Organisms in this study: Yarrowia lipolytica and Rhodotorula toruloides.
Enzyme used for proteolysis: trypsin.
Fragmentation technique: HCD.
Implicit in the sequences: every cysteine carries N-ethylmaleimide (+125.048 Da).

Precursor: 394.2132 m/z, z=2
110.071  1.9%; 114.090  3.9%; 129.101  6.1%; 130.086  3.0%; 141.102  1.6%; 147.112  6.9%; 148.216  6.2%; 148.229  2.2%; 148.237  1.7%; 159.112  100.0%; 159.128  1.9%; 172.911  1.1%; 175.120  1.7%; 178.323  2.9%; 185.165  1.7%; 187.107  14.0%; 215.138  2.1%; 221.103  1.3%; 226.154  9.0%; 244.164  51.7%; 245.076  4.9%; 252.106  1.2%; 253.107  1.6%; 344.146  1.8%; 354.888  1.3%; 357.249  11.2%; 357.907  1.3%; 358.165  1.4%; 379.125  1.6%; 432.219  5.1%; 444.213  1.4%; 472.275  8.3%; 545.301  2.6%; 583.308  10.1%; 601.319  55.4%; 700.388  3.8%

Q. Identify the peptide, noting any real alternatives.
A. SVEDLPK 99%

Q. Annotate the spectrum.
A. y1-H2O (129.101), y1-NH3 (130.086), y1 (147.112), a2 (159.112), b2 (187.107), y2-H2O (226.154), y2 (244.164), ED internal (245.076), VED internal (344.146), y3 (357.249), y4 (472.275), y5-H2O (583.308), y5 (601.319), y6 (700.388)

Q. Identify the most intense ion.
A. m/z 159.112 is assigned as a2, that is, the first 2 residues (SV), charge 1+, minus CO.

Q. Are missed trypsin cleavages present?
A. It has none.

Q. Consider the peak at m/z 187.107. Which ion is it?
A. The peak at m/z 187.107 comes from b2, that is, the first 2 residues (SV), charge 1+.

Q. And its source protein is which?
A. Elongation factor 1-alpha (Rt10032_c19g6138, A0A511KP50, Rhodotorula toruloides), residues 384 to 390; it is shared, with other genes numbering 6.